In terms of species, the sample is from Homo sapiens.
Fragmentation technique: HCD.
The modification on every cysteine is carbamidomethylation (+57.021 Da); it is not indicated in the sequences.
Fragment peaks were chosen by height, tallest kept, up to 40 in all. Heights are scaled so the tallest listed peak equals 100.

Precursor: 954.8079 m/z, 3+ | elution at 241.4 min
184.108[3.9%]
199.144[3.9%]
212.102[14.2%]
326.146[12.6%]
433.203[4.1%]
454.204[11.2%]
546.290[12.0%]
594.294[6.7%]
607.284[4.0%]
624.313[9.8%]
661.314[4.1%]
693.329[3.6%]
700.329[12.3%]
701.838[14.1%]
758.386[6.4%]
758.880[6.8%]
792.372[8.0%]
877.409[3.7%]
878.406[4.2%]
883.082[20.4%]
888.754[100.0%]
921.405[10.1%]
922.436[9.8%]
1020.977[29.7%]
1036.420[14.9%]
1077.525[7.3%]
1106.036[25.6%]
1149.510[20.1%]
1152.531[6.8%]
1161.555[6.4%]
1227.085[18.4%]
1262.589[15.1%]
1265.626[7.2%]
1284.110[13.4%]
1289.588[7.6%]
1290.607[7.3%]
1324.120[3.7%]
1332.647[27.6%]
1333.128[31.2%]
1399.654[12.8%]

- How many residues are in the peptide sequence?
  The peptide has 26 residues.

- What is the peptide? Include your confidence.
  VVPNNQGIAQEEALHLIDEMDLNGDK (confidence 0.99)

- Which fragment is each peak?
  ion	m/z
int PN-CO	184.108
b2	199.144
int PN	212.102
int PNN	326.146
y4	433.203
int PNNQ	454.204
y5	546.290
int PNNQGI	624.313
y6	661.314
y12²⁺	700.329
y24³⁺	888.754
y8	921.405
y18²⁺	1020.977
y9	1036.420
y19²⁺	1077.525
y20²⁺	1106.036
y10	1149.510
y21-NH3²⁺	1161.555
y22²⁺	1227.085
y11	1262.589
y23²⁺	1284.110
y24-NH3²⁺	1324.120
y24²⁺	1332.647
y12	1399.654